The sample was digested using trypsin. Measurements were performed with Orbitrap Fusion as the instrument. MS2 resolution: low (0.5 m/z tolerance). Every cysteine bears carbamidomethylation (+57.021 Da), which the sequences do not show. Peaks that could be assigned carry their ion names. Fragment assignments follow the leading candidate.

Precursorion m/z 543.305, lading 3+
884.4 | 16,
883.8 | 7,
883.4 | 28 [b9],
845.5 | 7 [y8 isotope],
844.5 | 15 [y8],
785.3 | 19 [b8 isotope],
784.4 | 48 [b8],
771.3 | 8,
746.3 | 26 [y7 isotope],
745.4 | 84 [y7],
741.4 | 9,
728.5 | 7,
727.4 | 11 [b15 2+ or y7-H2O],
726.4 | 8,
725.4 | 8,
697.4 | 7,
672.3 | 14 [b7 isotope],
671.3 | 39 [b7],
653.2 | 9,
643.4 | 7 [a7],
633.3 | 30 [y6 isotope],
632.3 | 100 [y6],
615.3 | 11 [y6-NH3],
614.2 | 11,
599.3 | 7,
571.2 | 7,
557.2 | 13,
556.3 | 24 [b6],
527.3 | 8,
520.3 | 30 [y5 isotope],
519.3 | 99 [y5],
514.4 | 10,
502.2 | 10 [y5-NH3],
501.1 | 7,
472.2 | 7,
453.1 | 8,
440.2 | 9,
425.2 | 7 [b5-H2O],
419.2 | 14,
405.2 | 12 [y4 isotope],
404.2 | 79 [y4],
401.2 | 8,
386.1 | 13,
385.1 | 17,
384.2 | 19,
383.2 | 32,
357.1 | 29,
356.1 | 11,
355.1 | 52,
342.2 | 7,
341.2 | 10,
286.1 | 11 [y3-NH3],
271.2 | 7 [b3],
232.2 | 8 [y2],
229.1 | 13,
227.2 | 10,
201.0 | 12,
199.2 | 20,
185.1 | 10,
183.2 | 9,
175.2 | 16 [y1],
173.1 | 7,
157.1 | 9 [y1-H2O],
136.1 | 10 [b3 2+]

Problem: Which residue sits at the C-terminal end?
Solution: Arginine, symbol R.

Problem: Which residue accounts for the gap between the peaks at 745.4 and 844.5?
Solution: The match is valine (V): gap 99.1, residue mass 99.1.

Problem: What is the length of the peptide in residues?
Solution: Residue count: 16.

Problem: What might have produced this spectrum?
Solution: AKADGIDIVIIDTAGR - secure, 99%

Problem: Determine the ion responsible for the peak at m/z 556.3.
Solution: m/z 556.3, ion b6, the first 6 residues (AKADGI), charge 1+.

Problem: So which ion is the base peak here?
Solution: You are looking at y6 at m/z 632.3, which corresponds to the last 6 residues (IDTAGR), charge 1+.